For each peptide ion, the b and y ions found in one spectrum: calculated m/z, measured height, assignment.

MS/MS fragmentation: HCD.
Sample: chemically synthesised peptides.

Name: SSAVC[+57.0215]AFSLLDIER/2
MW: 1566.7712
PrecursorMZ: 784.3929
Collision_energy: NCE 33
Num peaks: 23
175.071 75 b2
175.119 212 y1
246.108 681 b3
304.162 107 y2
345.177 251 b4
417.246 364 y3
505.208 43 b5
532.273 277 y4
576.245 40 b6
612.308 31 y10++
645.357 291 y5
661.842 5 y11++
723.313 18 b7
758.441 217 y6
810.345 6 b8
845.473 681 y7
923.429 3 b9
992.541 721 y8
1036.513 3 b10
1063.578 654 y9
1223.609 999 y10
1322.677 112 y11
1393.714 20 y12

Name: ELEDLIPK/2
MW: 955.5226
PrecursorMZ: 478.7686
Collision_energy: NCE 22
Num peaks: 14
147.113 42 y1
243.134 60 b2
244.166 999 y2
357.250 225 y3
357.705 52 y6++
372.177 3 b3
414.247 28 y7++
470.334 60 y4
487.203 3 b4
585.361 236 y5
600.288 24 b5
713.372 18 b6
714.403 310 y6
827.487 14 y7

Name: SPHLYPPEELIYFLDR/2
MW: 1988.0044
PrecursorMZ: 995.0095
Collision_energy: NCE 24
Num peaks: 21
175.119 51 y1
185.092 10 b2
290.146 8 y2
322.151 83 b3
435.235 228 b4
550.298 10 y4
598.298 533 b5
599.311 96 y9++
695.351 21 b6
696.364 74 y11++
713.362 10 y5
777.896 15 y12++
902.967 999 y14++
921.446 11 b8
951.493 18 y15++
1068.572 13 y8
1276.657 21 b11
1294.668 31 y10
1391.721 619 y11
1554.784 158 y12
1667.868 21 y13

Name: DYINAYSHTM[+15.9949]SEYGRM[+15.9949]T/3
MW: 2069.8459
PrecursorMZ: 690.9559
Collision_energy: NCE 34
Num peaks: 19
120.066 271 y1
212.105 25 y3++
267.101 43 y2
279.098 999 b2
322.147 38 y5++
392.182 108 b3
480.223 137 y4
577.262 116 b5
622.755 205 y10++
643.287 199 y5
666.271 146 y11++
747.803 186 y12++
772.329 56 y6
783.322 155 y13++
840.343 254 y14++
859.361 120 y7
896.885 127 y15++
1006.397 64 y8
1107.445 91 y9

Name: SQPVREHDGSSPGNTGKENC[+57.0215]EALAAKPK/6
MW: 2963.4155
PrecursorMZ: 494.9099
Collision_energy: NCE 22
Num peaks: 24
147.113 120 y1
216.098 450 b2
244.166 85 y2
257.671 60 y5++
314.213 119 y6++
349.732 116 y7++
394.183 91 b11+++
443.298 207 y4
445.541 97 b13+++
472.582 361 y13+++
475.228 270 b8++
483.555 99 b14+++
506.264 537 y14+++
514.335 427 y5
517.238 115 b15+++
544.279 580 y15+++
563.286 265 y16+++
590.771 999 b11++
595.637 175 y17+++
615.811 406 y11++
627.419 185 y6
667.808 435 b13++
698.456 68 y7
724.829 141 b14++